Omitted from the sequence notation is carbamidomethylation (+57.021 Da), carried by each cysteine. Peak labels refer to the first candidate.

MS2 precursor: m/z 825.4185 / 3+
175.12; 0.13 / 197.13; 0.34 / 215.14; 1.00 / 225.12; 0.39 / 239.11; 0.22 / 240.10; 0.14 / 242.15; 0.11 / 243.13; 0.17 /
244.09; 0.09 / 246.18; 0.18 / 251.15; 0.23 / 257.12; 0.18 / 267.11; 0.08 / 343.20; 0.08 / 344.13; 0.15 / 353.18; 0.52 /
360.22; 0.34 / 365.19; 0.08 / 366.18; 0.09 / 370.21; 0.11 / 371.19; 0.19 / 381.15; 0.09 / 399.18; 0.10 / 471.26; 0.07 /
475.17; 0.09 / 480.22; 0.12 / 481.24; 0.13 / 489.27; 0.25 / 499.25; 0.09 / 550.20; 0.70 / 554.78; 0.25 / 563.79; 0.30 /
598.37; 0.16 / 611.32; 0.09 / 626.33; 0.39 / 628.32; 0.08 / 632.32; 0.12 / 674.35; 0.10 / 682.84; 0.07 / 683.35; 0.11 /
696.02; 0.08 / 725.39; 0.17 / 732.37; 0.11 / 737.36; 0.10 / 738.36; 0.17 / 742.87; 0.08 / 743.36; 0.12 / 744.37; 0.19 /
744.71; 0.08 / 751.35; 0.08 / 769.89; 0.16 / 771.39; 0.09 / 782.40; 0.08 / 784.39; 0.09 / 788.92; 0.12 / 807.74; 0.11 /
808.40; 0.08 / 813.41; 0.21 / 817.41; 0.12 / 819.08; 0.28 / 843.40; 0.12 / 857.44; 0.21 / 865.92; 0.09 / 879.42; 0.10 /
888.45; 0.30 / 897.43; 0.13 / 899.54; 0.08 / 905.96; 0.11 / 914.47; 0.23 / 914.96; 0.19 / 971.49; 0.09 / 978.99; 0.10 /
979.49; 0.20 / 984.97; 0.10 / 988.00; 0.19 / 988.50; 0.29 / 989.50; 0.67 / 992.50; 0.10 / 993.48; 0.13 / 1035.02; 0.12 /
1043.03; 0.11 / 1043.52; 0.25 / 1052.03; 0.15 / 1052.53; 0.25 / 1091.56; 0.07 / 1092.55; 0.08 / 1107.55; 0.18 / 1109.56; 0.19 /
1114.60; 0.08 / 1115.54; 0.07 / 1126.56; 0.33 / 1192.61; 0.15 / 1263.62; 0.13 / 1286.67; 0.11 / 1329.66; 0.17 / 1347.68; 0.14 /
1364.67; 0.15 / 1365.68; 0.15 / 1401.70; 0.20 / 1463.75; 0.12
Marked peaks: 246.18 [y2+ +VK] | 360.22 [y3+ +N] | 489.27 [y4+ +E] | 626.33 [y5+ +H] | 725.39 [y6+ +V] | 888.45 [y7+ +Y] | 989.50 [y8+ +T] | 1126.56 [y9+ +H] | 563.79 [y9++] | 1263.62 [y10+ +H] | 632.32 [y10++] | 1364.67 [y11+ +T] | 682.84 [y11++] | 1463.75 [y12+ +V] | 732.37 [y12++] | 788.92 [y13++ +L] | 857.44 [y14++ +H] | 914.47 [y15++ +N] | 988.00 [y16++ +F] | 1052.03 [y17++ +Q] | 243.13 [b2+ +EL] | 371.19 [b3+ +Q] | 499.25 [b4+ +Q] | 897.43 [b7+ +FNH] | 1109.56 [b9+ +LV] | 1347.68 [b11+ +TH] | 674.35 [b11++] | 742.87 [b12++ +H] | 471.26 [y4-H2O+] | 971.49 [y8-H2O+] | 554.78 [y9-H2O++] | 905.96 [y15-NH3++] | 978.99 [y16-H2O++] | 979.49 [y16-NH3++] | 1043.03 [y17-H2O++] | 1043.52 [y17-NH3++] | 1107.55 [y18-NH3++] | 225.12 [b2-H2O+] | 353.18 [b3-H2O+] | 481.24 [b4-H2O+] | 628.32 [b5-H2O+] | 879.42 [b7-H2O+] | 992.50 [b8-H2O+] | 993.48 [b8-NH3+] | 1091.56 [b9-H2O+] | 1092.55 [b9-NH3+] | 1192.61 [b10-H2O+] | 1329.66 [b11-H2O+] | 784.39 [b13-H2O++] | 865.92 [b14-H2O++] | 215.14 [a2+] | 343.20 [a3+] | 819.08 [prec-H2O+++] | 239.11 [internal-TH] | 242.15 [internal-LQ] | 244.09 [internal-EN] | 251.15 [internal-HL] | 257.12 [internal-QQ] | 267.11 [internal-HE] | 365.19 [internal-NHL] | 366.18 [internal-VHE] | 370.21 [internal-LQQ] | 381.15 [internal-HEN] | 399.18 [internal-FNH] | 480.22 [internal-VHEN] | 683.35 [y11++ 13C] | 988.50 [y16++ 13C] | 1052.53 [y17++ 13C] | 1365.68 [y11+ 13C]
Top candidate: ELQQFNHLVTHHTYVHENVK at M+1 (90%)
PTMs: none | Calculated monoisotopic mass: 2472.2298 Da | Share of listed intensity explained: 74% | Bond coverage: 17 of 19 | Residues the ladder does not order: E1-L2, V19-K20

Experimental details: This sample is of Myxococcus xanthus DK 1622 origin. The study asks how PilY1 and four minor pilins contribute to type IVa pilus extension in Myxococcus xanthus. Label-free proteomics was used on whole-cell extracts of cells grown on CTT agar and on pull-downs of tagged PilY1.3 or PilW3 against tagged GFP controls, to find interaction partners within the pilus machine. The sample: strain: DK1622 derivative. The enzyme used for digestion was trypsin. Instrument for these spectra: Q Exactive.